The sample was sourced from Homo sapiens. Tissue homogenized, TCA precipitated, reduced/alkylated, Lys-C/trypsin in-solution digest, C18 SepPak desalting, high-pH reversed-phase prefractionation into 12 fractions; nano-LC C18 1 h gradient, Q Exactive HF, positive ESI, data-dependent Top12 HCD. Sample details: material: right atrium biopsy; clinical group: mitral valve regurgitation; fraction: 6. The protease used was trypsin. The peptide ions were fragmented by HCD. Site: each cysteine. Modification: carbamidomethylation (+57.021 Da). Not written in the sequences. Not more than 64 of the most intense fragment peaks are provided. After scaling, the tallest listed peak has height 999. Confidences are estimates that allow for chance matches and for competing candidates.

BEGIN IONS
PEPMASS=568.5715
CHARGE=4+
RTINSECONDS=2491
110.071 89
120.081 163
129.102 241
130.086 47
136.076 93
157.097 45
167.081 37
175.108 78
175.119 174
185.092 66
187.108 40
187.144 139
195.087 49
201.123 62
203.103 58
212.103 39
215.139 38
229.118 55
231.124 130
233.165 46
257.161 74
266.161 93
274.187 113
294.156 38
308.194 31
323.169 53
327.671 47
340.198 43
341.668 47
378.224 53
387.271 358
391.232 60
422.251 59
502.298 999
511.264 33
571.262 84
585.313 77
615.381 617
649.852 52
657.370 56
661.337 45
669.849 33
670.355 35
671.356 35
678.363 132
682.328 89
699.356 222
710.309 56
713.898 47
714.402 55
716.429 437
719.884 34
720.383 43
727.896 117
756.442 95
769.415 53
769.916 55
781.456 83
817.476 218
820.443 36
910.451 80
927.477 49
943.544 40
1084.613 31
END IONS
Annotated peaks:
- y1 +R, 175.119
- y2 +V, 274.187
- y3 +I, 387.271
- y4 +D, 502.298
- y5 +L, 615.381
- y5^2, 308.194
- y6 +T, 716.429
- y7 +T, 817.476
- b2 +KH, 266.161
- b4 +GV, 422.251
- b5 +Y, 585.313
- b6 +N, 699.356
- b8 +PN, 910.451
- b11^2 +KIF, 649.852
- b12^2 +G, 678.363
- b13^2 +V, 727.896
- y2-NH3, 257.161
- b6-NH3, 682.328
- b6-NH3^2, 341.668
- b9-NH3^2, 511.264
- b12-NH3^2, 669.849
- b14-H2O^2, 769.415
- a6, 671.356
- internal GV-CO, 129.102
- internal GV, 157.097
- internal TT-CO, 175.108
- internal TT-H2O, 185.092
- internal TL-CO, 187.144
- internal HG, 195.087
- internal VT, 201.123
- internal TT, 203.103
- internal NP, 212.103
- internal TL, 215.139
- internal LD, 229.118
- internal HGV, 294.156
- internal PNK, 340.198
- internal PNKIFG, 657.370
- imm(H), 110.071
- imm(F), 120.081
- imm(Y), 136.076
- b12-NH3^2 isotope, 670.355
- b14-H2O^2 isotope, 769.916
Rank 1: KHGVYNPNKIFGVTTLDIVR
P(correct): 99%
Chemical formula: C104H167N29O28
Calculated monoisotopic mass: 2270.2535 Da
Precursor error: +1.5 ppm
Share of listed intensity explained: 82%
Bonds covered: 14 of 19
Protein match: Malate dehydrogenase, mitochondrial (MDH2, P40926)
Residues: 157-176
Residues the ladder does not order: K1-H2, G3-V4, P7-N8, K9-F11